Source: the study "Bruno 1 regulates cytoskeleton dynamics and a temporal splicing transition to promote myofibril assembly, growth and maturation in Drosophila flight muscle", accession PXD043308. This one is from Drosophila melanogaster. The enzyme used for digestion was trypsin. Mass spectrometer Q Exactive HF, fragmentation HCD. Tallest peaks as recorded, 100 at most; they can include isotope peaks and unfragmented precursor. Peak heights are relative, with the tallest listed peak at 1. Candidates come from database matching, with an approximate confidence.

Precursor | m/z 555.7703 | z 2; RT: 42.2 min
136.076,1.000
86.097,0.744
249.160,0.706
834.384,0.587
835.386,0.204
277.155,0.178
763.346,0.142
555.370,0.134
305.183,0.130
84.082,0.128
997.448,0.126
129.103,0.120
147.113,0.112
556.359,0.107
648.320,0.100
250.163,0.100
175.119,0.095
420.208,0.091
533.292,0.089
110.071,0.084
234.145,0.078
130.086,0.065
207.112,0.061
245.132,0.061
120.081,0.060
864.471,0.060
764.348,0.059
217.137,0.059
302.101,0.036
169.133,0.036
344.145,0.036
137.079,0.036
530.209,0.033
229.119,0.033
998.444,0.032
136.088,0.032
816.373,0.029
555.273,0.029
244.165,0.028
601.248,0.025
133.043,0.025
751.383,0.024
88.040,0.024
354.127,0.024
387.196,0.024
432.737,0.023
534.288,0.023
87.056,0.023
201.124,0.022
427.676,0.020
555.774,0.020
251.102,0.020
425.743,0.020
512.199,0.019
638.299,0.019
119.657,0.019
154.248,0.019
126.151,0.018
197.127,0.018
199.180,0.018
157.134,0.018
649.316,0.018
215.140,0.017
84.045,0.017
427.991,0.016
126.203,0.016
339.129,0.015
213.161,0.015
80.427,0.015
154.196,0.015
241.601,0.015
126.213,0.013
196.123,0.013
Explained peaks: imm K-NH3 at 84.08; imm L/I at 86.10; imm D at 88.04; y1-H2O at 129.10; y1-NH3 at 130.09; imm Y at 136.08; imm Y M+1 at 137.08; y1 at 147.11; internal DL-CO at 201.12; internal DL at 229.12; y2 at 234.15; a2 at 249.16; a2 M+1 at 250.16; b2 at 277.16; internal ADD at 302.10; y3 at 305.18; internal DDL at 344.15; y4 at 420.21; y5 at 533.29; parent 2+ at 555.77; y6 at 648.32; y7 at 763.35; y7 M+1 at 764.35; y8-H2O at 816.37; y8 at 834.38; y8 M+1 at 835.39; y9 at 997.45; y9 M+1 at 998.44
Matches:
1. LYADDLDASK - very high
Formula: C48H75N11O19 | Calculated mass: 1109.5241 Da | Error: +1.8 ppm | Cleavages seen: 9 of 9 | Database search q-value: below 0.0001 | Neutral mass: 1109.526 Da | Order not shown by the fragments: none